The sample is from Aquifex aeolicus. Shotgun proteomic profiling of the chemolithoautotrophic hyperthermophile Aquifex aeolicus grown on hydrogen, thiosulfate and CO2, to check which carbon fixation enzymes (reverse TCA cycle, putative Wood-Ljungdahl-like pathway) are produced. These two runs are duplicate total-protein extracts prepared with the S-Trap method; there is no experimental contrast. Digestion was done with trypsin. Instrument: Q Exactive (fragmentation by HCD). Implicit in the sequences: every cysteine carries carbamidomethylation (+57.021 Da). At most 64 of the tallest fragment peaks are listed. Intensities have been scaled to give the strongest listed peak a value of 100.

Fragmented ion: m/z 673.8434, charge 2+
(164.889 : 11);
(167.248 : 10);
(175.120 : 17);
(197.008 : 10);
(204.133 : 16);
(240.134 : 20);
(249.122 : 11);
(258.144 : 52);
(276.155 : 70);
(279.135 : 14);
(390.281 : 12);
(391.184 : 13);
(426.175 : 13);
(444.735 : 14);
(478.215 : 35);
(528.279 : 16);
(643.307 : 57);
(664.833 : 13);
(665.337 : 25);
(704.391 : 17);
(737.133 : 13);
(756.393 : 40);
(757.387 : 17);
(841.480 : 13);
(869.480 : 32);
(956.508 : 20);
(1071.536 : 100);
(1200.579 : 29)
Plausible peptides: {"RLEEDLLSDEK": "99%"}
Elemental formula: C56H95N15O23
Error: -0.2 ppm
Bonds covered: 7 of 10
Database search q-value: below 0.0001
Taxon: Aquifex aeolicus
Residues the ladder does not order: R1-E4
Marked peaks:
(164.889 : 11) none;
(167.248 : 10) none;
(175.120 : 17) none;
(197.008 : 10) none;
(204.133 : 16) none;
(240.134 : 20) none;
(249.122 : 11) none;
(258.144 : 52) y2-H2O;
(276.155 : 70) y2;
(279.135 : 14) none;
(390.281 : 12) none;
(391.184 : 13) y3;
(426.175 : 13) none;
(444.735 : 14) none;
(478.215 : 35) y4;
(528.279 : 16) b4;
(643.307 : 57) b5;
(664.833 : 13) precursor-H2O^2;
(665.337 : 25) precursor-NH3^2;
(704.391 : 17) y6;
(737.133 : 13) none;
(756.393 : 40) b6;
(757.387 : 17) none;
(841.480 : 13) a7;
(869.480 : 32) b7;
(956.508 : 20) b8;
(1071.536 : 100) b9;
(1200.579 : 29) b10